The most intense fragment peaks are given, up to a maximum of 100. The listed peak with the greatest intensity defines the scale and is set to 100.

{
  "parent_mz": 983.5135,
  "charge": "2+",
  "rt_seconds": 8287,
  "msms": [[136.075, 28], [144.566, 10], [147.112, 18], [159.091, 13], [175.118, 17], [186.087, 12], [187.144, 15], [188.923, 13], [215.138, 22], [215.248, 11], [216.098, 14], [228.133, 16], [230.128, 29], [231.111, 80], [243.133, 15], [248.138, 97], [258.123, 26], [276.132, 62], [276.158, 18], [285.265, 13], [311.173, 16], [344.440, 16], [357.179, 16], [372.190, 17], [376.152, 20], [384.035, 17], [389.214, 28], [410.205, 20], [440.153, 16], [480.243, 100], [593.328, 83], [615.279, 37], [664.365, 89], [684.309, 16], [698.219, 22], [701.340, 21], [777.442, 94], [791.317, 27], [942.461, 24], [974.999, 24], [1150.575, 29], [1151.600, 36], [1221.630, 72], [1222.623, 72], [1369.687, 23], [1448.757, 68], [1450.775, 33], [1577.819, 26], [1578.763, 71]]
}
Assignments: 147.112: y1; 186.087: int. AN; 215.138: int. IE-CO; 228.133: int. GGL; 243.133: int. IE; 248.138: a2; 258.123: b2-H2O; 276.132: b2; 276.158: y2; 372.190: b3-NH3; 389.214: b3; 480.243: y4; 593.328: y5; 615.279: b6-NH3; 664.365: y6; 777.442: y7; 974.999: prec-NH3²⁺; 1150.575: y10; 1221.630: y11; 1222.623: y11 isotope; 1448.757: y14; 1577.819: y15
Proposed sequence: QFIEGGLANC(+57.02)VLALGFEK 99%
Elemental formula: C89H140N22O26S
Explained intensity: 62%
Bond coverage: 11 of 17
Precursor neutral mass: 1965.012 Da
Order not fixed by the main ion series: Q1-F2, G5-L7, N9-V11, G15-F16

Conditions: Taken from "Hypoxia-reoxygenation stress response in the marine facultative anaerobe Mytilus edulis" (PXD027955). The sample was obtained from Mytilus edulis. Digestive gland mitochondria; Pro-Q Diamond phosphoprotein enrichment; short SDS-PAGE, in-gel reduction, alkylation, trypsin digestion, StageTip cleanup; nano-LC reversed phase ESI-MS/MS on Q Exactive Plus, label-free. The sample: material: digestive gland mitochondria; extract: phosphoprotein enrichment; treatment: hypoxia-reoxygenation (10 min anoxia, 15 min reoxygenation). The protease here was trypsin.